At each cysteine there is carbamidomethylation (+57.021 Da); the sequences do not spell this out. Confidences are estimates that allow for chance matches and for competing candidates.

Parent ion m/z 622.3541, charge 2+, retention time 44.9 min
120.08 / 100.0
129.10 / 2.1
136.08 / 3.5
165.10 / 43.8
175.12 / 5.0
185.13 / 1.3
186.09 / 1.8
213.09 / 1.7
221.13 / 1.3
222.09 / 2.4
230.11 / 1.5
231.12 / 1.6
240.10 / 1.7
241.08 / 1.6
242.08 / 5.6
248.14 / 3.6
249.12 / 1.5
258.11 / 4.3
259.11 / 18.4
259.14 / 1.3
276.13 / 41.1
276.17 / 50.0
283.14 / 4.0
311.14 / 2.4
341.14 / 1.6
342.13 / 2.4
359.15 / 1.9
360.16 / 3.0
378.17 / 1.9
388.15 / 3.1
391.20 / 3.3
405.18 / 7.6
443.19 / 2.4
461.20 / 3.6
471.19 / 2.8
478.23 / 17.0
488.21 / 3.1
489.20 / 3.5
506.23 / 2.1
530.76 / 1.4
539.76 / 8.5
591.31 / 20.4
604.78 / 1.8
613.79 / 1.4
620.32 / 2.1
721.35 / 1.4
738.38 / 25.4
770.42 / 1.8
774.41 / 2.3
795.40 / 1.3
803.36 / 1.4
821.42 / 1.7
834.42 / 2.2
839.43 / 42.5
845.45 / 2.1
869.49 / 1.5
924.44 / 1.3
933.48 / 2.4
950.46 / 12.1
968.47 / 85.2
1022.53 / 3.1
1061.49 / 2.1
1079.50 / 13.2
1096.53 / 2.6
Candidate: unknown

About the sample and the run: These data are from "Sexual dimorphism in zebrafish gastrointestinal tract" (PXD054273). Derived from Danio rerio. GI tract homogenized in 1% SDS with sonication; proteins run ~2 cm into 12% SDS-PAGE, in-gel reduction, alkylation and trypsin digestion; peptides extracted with formic acid/acetonitrile; label-free LC-MS/MS on Q Exactive HF. The sample: material: gastrointestinal tract. The protease used was trypsin. Spectra were acquired by HCD fragmentation; the instrument was Q Exactive HF.